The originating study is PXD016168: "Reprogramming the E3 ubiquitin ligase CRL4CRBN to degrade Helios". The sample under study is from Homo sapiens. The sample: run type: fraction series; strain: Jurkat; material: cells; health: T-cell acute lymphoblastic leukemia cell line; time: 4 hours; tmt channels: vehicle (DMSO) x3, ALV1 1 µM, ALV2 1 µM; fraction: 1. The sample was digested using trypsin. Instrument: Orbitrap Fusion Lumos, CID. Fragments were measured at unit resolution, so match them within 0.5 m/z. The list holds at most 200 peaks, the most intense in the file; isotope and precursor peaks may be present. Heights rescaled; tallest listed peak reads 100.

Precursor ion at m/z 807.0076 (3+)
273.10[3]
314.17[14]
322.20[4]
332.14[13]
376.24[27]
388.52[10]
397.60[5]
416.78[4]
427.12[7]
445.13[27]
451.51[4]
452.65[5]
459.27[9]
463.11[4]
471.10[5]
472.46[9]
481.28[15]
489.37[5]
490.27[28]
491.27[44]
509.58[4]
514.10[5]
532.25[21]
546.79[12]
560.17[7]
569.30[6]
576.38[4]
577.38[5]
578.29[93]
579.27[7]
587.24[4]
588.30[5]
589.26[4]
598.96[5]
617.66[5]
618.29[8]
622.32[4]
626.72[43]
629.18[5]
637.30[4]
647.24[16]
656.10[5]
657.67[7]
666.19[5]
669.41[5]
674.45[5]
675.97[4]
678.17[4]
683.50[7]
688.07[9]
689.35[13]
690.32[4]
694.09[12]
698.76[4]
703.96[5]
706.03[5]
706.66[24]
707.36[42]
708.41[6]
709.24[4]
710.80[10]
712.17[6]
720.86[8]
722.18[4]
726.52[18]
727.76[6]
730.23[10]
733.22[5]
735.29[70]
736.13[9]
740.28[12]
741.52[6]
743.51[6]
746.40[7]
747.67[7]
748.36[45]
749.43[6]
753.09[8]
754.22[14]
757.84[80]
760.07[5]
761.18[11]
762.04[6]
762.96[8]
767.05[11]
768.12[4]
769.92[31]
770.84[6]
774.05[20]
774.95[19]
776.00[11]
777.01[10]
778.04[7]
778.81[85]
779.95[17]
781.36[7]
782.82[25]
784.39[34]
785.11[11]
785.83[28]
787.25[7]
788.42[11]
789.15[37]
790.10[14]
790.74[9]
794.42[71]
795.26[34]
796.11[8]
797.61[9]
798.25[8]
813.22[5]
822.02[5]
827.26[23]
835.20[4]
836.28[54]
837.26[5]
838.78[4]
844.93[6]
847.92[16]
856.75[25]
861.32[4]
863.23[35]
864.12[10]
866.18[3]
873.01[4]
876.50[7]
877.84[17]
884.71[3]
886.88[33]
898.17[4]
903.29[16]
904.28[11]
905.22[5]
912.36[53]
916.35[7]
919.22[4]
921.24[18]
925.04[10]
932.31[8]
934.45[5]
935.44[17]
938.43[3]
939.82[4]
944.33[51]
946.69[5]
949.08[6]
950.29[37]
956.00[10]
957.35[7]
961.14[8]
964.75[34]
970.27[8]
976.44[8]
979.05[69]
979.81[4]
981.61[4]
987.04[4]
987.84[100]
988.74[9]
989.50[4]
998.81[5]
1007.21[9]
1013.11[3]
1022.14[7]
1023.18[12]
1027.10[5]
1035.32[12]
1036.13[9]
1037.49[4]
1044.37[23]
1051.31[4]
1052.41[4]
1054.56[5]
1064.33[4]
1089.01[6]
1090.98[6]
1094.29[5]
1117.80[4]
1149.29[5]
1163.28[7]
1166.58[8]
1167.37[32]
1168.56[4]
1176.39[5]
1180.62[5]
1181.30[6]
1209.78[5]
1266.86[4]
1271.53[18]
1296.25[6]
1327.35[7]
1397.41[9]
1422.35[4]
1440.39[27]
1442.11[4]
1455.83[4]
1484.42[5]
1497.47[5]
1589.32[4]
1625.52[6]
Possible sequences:
1. DSELSDTDSGC[Carbamidomethyl]C[Carbamidomethyl]LGQSESDK[TMT6plex]	near certain
Mods: carbamidomethylation on C11, carbamidomethylation on C12 and a TMT 6/10/11-plex tag on K20
Mass error: +0.3 ppm
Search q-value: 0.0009
From protein: E3 ubiquitin-protein ligase UHRF1 (UHRF1, Q96T88)
Species: Homo sapiens
Peak annotations:
ion	m/z
y_1	376.24
y_2	491.27
y_3	578.29
y_4	707.36
y_5	794.42
y_7++	490.27
y_8++	546.79
y_9++	626.72
y_10++	706.66
y_11++	735.29
y_12++	778.81
y_13++	836.28
y_14++	886.88
y_15++	944.33
y_16++	987.84
y_17++	1044.37
b_3	332.14
b_4	445.13
b_5	532.25
b_6	647.24
b_7	748.36
b_8	863.23
b_9	950.29
b_10	1007.21
b_11	1167.37
b_12	1327.35
b_13	1440.39
b_14	1497.47
b_15	1625.52
b_16++	856.75
b_17++	921.24
b_18++	964.75
y_4-H2O	689.35
b_4-H2O	427.12
b_6-H2O	629.18
b_7-H2O	730.23
b_9-H2O	932.31
b_14-H2O++	740.28
b_16-H2O++	847.92
b_17-H2O++	912.36
b_18-H2O++	956.00
y_3 M+1	579.27
y_4 M+1	708.41
y_5 M+1	795.26
b_8 M+1	864.12
b_11 M+1	1168.56